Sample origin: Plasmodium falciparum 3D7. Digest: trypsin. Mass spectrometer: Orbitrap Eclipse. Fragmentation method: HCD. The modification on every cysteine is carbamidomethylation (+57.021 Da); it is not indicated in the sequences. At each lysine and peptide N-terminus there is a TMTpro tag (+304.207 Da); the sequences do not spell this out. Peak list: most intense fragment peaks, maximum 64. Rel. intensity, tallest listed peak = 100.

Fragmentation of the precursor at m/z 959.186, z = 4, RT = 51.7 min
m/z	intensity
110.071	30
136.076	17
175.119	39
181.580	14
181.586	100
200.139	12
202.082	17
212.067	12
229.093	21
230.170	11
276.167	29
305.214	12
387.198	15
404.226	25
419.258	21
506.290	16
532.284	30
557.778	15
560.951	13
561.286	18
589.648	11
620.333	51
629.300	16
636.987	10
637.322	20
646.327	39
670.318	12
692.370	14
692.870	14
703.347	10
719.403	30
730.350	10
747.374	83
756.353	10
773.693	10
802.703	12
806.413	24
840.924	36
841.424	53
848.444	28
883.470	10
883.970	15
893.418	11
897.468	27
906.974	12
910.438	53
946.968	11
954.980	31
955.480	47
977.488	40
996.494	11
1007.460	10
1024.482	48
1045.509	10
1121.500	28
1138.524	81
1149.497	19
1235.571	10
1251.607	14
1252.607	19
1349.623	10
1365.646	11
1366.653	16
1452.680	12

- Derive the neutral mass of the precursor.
  3832.715 Da, found by subtracting 1.00728 from the m/z and multiplying the difference by 4.

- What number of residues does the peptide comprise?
  A total of 29 residues.

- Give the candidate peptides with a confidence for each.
  NSNVEEHLRNNS[+79.9663]IDM[+15.9949]NNSNINNYTNQQTR
Posterior probability: 0.99

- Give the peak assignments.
  175.119 y1 | 276.167 y2 | 404.226 y3 | 532.284 y4 | 646.327 y5 | 747.374 y6 | 910.438 y7 | 1024.482 y8 | 1138.524 y9 | 1251.607 y10 | 1365.646 y11 | 1452.680 y12 | 419.258 b1 | 506.290 b2 | 620.333 b3 | 719.403 b4 | 848.444 b5 | 977.488 b6 | 557.778 b7^2+ | 692.370 b9^2+ | 806.413 b11^2+ | 387.198 y3-NH3 | 629.300 y5-NH3 | 730.350 y6-NH3 | 893.418 y7-NH3 | 1007.460 y8-NH3 | 1121.500 y9-NH3 | 840.924 b12-H3PO4^2+ | 897.468 b13-H3PO4^2+ | 954.980 b14-H3PO4^2+ | 202.082 internal SN | 229.093 internal NN | 110.071 Imm-H | 136.076 Imm-Y | 305.214 tag ion | 692.870 b9^2+ isotope | 841.424 b12-H3PO4^2+ isotope | 955.480 b14-H3PO4^2+ isotope | 1252.607 y10 isotope | 1366.653 y11 isotope

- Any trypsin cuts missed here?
  No cut occurred after R9, so the count is 1.

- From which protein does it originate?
  Asparagine-rich protein (P04931), residues 57 to 85 (other genes whose proteins hold it: 1).

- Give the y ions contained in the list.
  y1, y2, y3, y4, y5, y6, y7, y8, y9, y10, y11 and y12.

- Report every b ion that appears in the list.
  b1, b2, b3, b4, b5, b6, b7, b9 and b11.